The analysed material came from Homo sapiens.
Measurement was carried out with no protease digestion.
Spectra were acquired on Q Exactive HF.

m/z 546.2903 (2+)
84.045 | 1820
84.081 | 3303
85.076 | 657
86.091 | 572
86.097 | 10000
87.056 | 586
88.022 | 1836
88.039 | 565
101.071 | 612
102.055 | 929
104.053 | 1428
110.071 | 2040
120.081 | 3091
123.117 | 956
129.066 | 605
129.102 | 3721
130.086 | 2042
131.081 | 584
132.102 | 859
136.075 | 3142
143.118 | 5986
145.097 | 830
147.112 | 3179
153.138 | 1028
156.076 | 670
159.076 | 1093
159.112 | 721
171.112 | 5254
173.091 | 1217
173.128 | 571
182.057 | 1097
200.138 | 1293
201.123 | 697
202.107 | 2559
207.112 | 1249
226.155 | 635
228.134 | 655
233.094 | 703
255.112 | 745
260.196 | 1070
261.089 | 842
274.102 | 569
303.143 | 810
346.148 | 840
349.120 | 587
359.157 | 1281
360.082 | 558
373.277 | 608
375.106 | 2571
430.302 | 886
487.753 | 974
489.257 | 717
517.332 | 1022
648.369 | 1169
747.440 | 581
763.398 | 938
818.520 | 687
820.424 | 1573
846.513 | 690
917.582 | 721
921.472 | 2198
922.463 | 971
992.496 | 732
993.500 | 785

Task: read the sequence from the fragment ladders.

Precursor record: m/z 546.2903 | charge 2+ | neutral mass 1090.566 Da.

y-ion series, C-terminus onward, starting at 19.018 (water plus a proton):
y1 147.112: +128.094 = K
y2 260.196: +113.084 = L/I
y3 373.277: +113.081 = L/I
y4 430.302: +57.025 = G
y5 517.332: +87.030 = S
y6 648.369: +131.037 = M
y7 763.398: +115.029 = D
y8 820.424: +57.026 = G
y9 921.472: +101.048 = T
y10 992.496: +71.024 = A
Last y ion to whole peptide (MH+): 99.08 = V

The peptide VATGDMSGLLK is the match, with a theoretical mass of 1090.569 Da. The steps do not tell L from I, so the letters chosen there are not shown by the ladders.

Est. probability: 0.99
Matched peaks: 147.11 (y1), 260.20 (y2), 373.28 (y3), 430.30 (y4), 517.33 (y5), 648.37 (y6), 763.40 (y7), 820.42 (y8), 921.47 (y9), 992.50 (y10), 171.11 (b2), 129.10 (y1-H2O), 130.09 (y1-NH3), 487.75 (y10-H2O++), 143.12 (a2), 131.08 (int TG-CO), 145.10 (int AT-CO), 159.08 (int TG), 173.09 (int AT), 274.10 (int TGD), 84.08 (imm(K-NH3)), 86.10 (imm(L/I)), 88.04 (imm(D)), 104.05 (imm(M)), 993.50 (y10 iso1)